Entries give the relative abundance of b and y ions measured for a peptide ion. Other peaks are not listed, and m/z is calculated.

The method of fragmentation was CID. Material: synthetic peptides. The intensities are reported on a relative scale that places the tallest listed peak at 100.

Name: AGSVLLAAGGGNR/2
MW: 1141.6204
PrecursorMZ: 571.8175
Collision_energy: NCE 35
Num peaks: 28
175.119 2 y1
216.098 1 b3
266.135 1 y6²⁺
289.162 5 y2
315.166 4 b4
346.183 11 y3
358.196 1 y8²⁺
403.205 37 y4
414.738 1 y9²⁺
428.250 14 b5
460.226 100 y5
464.272 2 y10²⁺
507.788 4 y11²⁺
531.263 62 y6
536.299 1 y12²⁺
541.334 30 b6
602.300 72 y7
612.372 29 b7
683.409 49 b8
715.385 48 y8
740.430 21 b9
797.452 9 b10
828.469 23 y9
854.473 4 b11
927.537 1 y10
968.516 3 b12
1014.569 1 y11
1071.591 1 y12

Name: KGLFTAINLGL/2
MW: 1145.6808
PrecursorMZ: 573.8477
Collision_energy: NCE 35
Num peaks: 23
186.124 1 b2
189.123 20 y2
274.166 1 b5²⁺
299.208 3 b3
302.207 16 y3
366.226 1 b7²⁺
416.250 29 y4
423.248 10 b8²⁺
446.276 14 b4
479.790 48 b9²⁺
508.300 100 b10²⁺
529.334 14 y5
547.324 12 b5
600.372 8 y6
618.361 17 b6
701.419 10 y7
731.445 61 b7
845.488 62 b8
848.488 4 y8
958.572 94 b9
961.572 1 y9
1015.594 36 b10
1018.593 1 y10

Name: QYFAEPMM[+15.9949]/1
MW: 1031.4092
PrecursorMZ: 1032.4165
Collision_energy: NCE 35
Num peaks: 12
292.129 1 b2
297.094 3 y2
394.146 100 y3
439.198 2 b3
510.235 2 b4
523.189 8 y4
594.226 8 y5
639.277 31 b5
736.330 2 b6
741.295 12 y6
867.371 22 b7
904.358 1 y7

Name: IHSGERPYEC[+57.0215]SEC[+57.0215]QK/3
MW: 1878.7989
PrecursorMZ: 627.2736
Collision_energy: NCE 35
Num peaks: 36
198.106 1 b4²⁺
218.105 1 y3²⁺
251.150 11 b2
275.171 1 y2
326.142 1 y5²⁺
338.182 1 b3
340.677 1 b6²⁺
389.204 1 b7²⁺
395.204 1 b4
406.157 1 y6²⁺
435.202 2 y3
524.246 1 b5
552.210 1 y8²⁺
564.245 2 y4
600.737 6 y9²⁺
615.272 8 b10²⁺
651.277 1 y5
658.788 1 b11²⁺
678.787 2 y10²⁺
680.347 1 b6
723.309 2 b12²⁺
743.308 1 y11²⁺
771.819 24 y12²⁺
777.400 1 b7
803.325 1 b13²⁺
811.307 2 y6
815.335 100 y13²⁺
867.354 3 b14²⁺
883.865 2 y14²⁺
940.350 1 y7
940.464 1 b8
1069.506 1 b9
1103.413 1 y8
1200.466 1 y9
1356.567 1 y10
1485.610 1 y11

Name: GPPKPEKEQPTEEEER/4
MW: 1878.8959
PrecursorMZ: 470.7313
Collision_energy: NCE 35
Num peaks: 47
155.081 32 b2
175.119 12 y1
217.106 2 y3²⁺
239.145 1 b5²⁺
245.478 1 b7³⁺
252.134 1 b3
281.627 9 y4²⁺
288.492 1 b8³⁺
303.666 2 b6²⁺
304.162 28 y2
331.178 1 b9³⁺
346.148 3 y5²⁺
363.529 6 b10³⁺
367.713 1 b7²⁺
380.229 2 b4
396.672 1 y6²⁺
397.212 100 b11³⁺
425.533 10 y10³⁺
432.235 9 b8²⁺
433.204 62 y3
440.226 81 b12³⁺
445.199 10 y7²⁺
477.282 9 b5
483.240 19 b13³⁺
496.264 19 b9²⁺
500.899 4 y12³⁺
509.228 17 y8²⁺
526.255 16 b14³⁺
543.597 4 y13³⁺
562.247 81 y4
573.749 13 y9²⁺
595.314 34 b11²⁺
606.325 3 b6
608.299 2 y15³⁺
637.797 2 y10²⁺
659.836 86 b12²⁺
691.289 58 y5
724.357 25 b13²⁺
734.420 1 b7
750.844 42 y12²⁺
788.878 3 b14²⁺
792.337 2 y6
853.399 1 b15²⁺
889.390 1 y7
991.521 1 b9
1017.448 1 y8
1088.573 1 b10